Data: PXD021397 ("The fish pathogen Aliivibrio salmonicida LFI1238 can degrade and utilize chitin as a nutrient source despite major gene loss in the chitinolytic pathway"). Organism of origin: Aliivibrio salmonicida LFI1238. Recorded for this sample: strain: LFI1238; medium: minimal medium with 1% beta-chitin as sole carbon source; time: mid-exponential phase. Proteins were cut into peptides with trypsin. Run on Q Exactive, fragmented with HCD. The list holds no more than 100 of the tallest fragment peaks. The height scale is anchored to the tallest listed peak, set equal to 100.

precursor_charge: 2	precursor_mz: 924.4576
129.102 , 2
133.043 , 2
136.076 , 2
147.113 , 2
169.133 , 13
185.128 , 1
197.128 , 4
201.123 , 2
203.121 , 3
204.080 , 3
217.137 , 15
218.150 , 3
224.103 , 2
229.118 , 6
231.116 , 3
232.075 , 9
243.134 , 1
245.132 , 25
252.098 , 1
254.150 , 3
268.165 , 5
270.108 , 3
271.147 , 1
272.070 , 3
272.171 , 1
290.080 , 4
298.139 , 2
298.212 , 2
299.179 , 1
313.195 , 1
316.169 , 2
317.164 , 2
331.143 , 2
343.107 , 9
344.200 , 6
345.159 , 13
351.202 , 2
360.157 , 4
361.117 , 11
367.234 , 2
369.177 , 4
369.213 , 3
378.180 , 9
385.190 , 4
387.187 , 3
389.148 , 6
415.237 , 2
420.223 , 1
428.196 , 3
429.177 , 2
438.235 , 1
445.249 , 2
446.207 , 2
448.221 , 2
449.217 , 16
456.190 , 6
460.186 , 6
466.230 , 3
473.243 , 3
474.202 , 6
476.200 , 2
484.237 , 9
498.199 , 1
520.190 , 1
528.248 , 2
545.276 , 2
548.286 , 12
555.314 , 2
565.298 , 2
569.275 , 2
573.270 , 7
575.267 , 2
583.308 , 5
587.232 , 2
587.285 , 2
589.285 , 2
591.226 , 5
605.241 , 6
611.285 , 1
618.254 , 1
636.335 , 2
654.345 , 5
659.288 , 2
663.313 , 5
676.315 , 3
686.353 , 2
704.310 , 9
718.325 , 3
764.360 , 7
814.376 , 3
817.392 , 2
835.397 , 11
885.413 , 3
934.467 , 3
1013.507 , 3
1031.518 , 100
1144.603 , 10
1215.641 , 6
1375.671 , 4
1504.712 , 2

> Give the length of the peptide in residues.
Number of residues: 17.

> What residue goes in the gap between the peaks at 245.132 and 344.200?
Gap 99.068: valine (V), residue mass 99.068.

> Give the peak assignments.
147.113 y1 +K | 218.150 y2 +A | 378.180 y3 +C[+57.0215] | 449.217 y4 +A | 548.286 y5 +V | 663.313 y6 +D | 764.360 y7 +T | 835.397 y8 +A | 934.467 y9 +V | 1031.518 y10 +P | 1144.603 y11 +I | 1215.641 y12 +A | 1375.671 y13 +C[+57.0215] | 1504.712 y14 +E | 245.132 b2 +LM | 344.200 b3 +V | 473.243 b4 +E | 704.310 b6 +C[+57.0215]A | 817.392 b7 +I | 1013.507 b9 +PV | 129.102 y1-H2O | 201.123 y2-NH3 | 217.137 a2 | 445.249 a4 | 676.315 a6 | 169.133 int PV-CO | 185.128 int AI | 197.128 int PV | 203.121 int MV-CO | 204.080 int C[+57.0215]A-CO | 229.118 int VE | 231.116 int MV | 232.075 int C[+57.0215]A | 268.165 int PVA | 272.070 int EC[+57.0215]-H2O | 290.080 int EC[+57.0215] | 331.143 int VAC[+57.0215] | 343.107 int EC[+57.0215]A-H2O | 345.159 int C[+57.0215]AI | 360.157 int MVE | 361.117 int EC[+57.0215]A | 369.213 int PVAT | 387.187 int VATD | 389.148 int VEC[+57.0215] | 460.186 int VEC[+57.0215]A | 474.202 int EC[+57.0215]AI | 484.237 int PVATD | 520.190 int MVEC[+57.0215] | 583.308 int PVATDV | 133.043 imm(C(cam))

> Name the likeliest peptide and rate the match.
LMVEC[+57.0215]AIPVATDVAC[+57.0215]AK - 0.99